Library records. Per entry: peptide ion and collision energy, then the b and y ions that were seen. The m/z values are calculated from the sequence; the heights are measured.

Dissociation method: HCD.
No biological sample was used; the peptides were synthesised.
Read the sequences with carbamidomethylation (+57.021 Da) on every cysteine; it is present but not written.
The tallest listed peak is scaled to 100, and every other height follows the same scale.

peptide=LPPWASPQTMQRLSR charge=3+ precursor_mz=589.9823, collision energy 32
175.119 | 2 = y1
211.144 | 7 = b2
558.801 | 4 = y9 2+
602.317 | 7 = y10 2+
637.835 | 18 = y11 2+
730.875 | 17 = y12 2+
779.401 | 100 = y13 2+
827.928 | 3 = y14 2+

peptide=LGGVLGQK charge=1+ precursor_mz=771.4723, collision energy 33
147.113 | 22 = y1
171.113 | 6 = b2
228.134 | 29 = b3
275.171 | 22 = y2
327.203 | 66 = b4
332.193 | 100 = y3
440.287 | 13 = b5
445.277 | 76 = y4
497.308 | 8 = b6
544.345 | 9 = y5
601.367 | 21 = y6
625.367 | 11 = b7
658.388 | 16 = y7

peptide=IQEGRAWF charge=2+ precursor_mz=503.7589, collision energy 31
166.086 | 13 = y1
242.150 | 25 = b2
352.166 | 2 = y2
371.193 | 3 = b3
421.219 | 2 = b7 2+
447.217 | 6 = y7 2+
584.315 | 3 = b5
636.325 | 22 = y5
655.352 | 4 = b6
765.368 | 100 = y6
841.432 | 6 = b7
893.426 | 30 = y7

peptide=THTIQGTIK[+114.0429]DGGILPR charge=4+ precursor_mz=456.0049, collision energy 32
136.589 | 4 = y2 2+
175.119 | 38 = y1
193.132 | 6 = y3 2+
239.114 | 43 = b2
272.172 | 100 = y2
340.162 | 29 = b3
370.190 | 2 = b7 2+
385.256 | 76 = y3
453.246 | 19 = b4
485.277 | 16 = y8 2+
498.340 | 11 = y4
541.819 | 11 = y9 2+
555.361 | 8 = y5
581.304 | 11 = b5
592.343 | 2 = y10 2+
605.315 | 3 = b10 2+
612.383 | 31 = y6
620.854 | 3 = y11 2+
638.326 | 6 = b6
662.336 | 3 = b12 2+
727.410 | 41 = y7
739.373 | 8 = b7
852.457 | 7 = b8
969.548 | 13 = y8

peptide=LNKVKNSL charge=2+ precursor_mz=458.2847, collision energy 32
132.102 | 25 = y1
219.134 | 39 = y2
228.134 | 41 = b2
333.177 | 19 = y3
344.721 | 26 = y6 2+
349.221 | 4 = b6 2+
356.229 | 11 = b3
392.737 | 14 = b7 2+
401.743 | 100 = y7 2+
455.298 | 32 = b4
461.272 | 87 = y4
560.340 | 86 = y5
583.393 | 5 = b5
688.435 | 97 = y6
697.436 | 6 = b6
784.468 | 10 = b7
802.478 | 56 = y7

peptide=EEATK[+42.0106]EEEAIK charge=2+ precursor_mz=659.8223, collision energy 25
147.113 | 44 = y1
259.092 | 29 = b2
260.197 | 13 = y2
330.130 | 12 = b3
331.234 | 16 = y3
430.188 | 5 = b7 2+
431.177 | 5 = b4
444.737 | 20 = y7 2+
460.277 | 15 = y4
495.261 | 61 = y8 2+
530.780 | 57 = y9 2+
589.319 | 36 = y5
595.301 | 4 = y10 2+
601.283 | 5 = b5
718.362 | 100 = y6
730.325 | 5 = b6
859.368 | 2 = b7
888.467 | 69 = y7
988.411 | 1 = b8
989.515 | 50 = y8
1059.448 | 4 = b9
1060.552 | 54 = y9
1172.532 | 4 = b10

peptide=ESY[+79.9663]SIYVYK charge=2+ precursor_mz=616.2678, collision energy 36
147.113 | 47 = y1
217.082 | 3 = b2
310.176 | 100 = y2
409.245 | 32 = y3
460.112 | 1 = b3
547.144 | 2 = b4
551.746 | 2 = y8 2+
572.308 | 38 = y4
685.392 | 9 = y5
772.424 | 17 = y6
1015.454 | 7 = y7
1102.486 | 2 = y8

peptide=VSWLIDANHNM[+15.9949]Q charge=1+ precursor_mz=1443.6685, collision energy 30
373.187 | 27 = b3
408.155 | 21 = y3
486.271 | 37 = b4
545.214 | 98 = y4
599.355 | 16 = b5
659.257 | 53 = y5
714.382 | 12 = b6
730.294 | 74 = y6
785.419 | 16 = b7
845.321 | 50 = y7
899.462 | 28 = b8
958.405 | 21 = y8
1036.521 | 77 = b9
1150.564 | 100 = b10
1257.568 | 15 = y10
1297.599 | 29 = b11
1344.600 | 20 = y11

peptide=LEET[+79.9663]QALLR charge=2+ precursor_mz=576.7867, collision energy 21
175.119 | 54 = y1
243.134 | 100 = b2
288.203 | 51 = y2
372.177 | 29 = b3
401.287 | 40 = y3
455.723 | 31 = y7 2+
472.324 | 58 = y4
520.245 | 25 = y8 2+
553.191 | 3 = b4
600.383 | 26 = y5
681.249 | 11 = b5
752.286 | 15 = b6
781.397 | 20 = y6
865.370 | 14 = b7
910.439 | 87 = y7
978.454 | 14 = b8
1039.482 | 10 = y8

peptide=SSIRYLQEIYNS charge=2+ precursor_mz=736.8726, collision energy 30
106.050 | 2 = y1
175.071 | 2 = b2
220.093 | 28 = y2
383.156 | 13 = y3
424.735 | 11 = b7 2+
444.257 | 8 = b4
489.256 | 36 = b8 2+
496.240 | 2 = y4
545.798 | 4 = b9 2+
607.320 | 4 = b5
720.404 | 18 = b6
848.462 | 27 = b7
977.505 | 100 = b8
1029.489 | 1 = y8
1090.589 | 83 = b9
1253.652 | 37 = b10

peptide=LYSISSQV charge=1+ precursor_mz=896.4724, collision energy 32
246.145 | 28 = y2
277.155 | 68 = b2
333.177 | 12 = y3
364.187 | 100 = b3
420.209 | 12 = y4
477.271 | 6 = b4
533.293 | 5 = y5
564.303 | 9 = b5
620.325 | 3 = y6
651.335 | 3 = b6
779.393 | 3 = b7

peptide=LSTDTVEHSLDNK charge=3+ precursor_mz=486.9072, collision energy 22
147.113 | 1 = y1
201.123 | 24 = b2
261.156 | 15 = y2
357.182 | 1 = y6 2+
417.198 | 1 = b4
471.238 | 2 = y8 2+
521.762 | 8 = y9 2+
576.299 | 3 = y5
579.275 | 13 = y10 2+
599.783 | 3 = b11 2+
629.799 | 100 = y11 2+
673.315 | 87 = y12 2+
713.358 | 2 = y6
842.400 | 2 = y7